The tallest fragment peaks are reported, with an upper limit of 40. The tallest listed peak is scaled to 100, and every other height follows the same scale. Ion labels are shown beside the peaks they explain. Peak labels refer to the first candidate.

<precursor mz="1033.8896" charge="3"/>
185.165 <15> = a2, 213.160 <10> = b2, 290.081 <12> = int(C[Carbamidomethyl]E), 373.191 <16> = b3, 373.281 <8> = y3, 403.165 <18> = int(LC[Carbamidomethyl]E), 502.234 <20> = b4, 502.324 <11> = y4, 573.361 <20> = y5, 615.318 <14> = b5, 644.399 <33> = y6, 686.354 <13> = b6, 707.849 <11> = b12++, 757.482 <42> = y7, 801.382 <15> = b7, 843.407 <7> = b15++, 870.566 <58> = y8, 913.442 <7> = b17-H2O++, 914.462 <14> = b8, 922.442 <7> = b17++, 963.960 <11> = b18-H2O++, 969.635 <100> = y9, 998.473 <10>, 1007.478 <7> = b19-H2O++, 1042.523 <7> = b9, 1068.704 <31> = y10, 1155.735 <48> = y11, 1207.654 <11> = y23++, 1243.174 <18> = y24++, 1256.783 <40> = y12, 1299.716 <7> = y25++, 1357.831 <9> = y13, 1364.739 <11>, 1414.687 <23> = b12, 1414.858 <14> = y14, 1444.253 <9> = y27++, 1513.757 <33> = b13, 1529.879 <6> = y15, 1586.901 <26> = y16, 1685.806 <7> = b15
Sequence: VLC[Carbamidomethyl]ELADLQDKEVGDGTTSVVIIAAELLK (confident)
Modified residues: carbamidomethylation on C3 | Chemical formula: C135H231N33O47S | Calculated monoisotopic mass: 3098.6421 Da | Precursor mass error: +1.6 ppm | Explained intensity: 97% | Bonds covered: 23 of 28 | From protein: T-complex protein 1 subunit alpha (Tcp1, P11983) | Residues: 74-102 | Taxon: Mus musculus

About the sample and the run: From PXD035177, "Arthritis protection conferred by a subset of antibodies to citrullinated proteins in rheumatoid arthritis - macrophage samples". The origin of the sample is Mus musculus. Recorded for this sample: material: macrophage protein extract; treatment: LPS stimulation overnight; dose: 500 ng/ml LPS; extract: immunoprecipitation with biotinylated monoclonal antibody. Proteolysis: trypsin. Acquired on Orbitrap Fusion Lumos with HCD.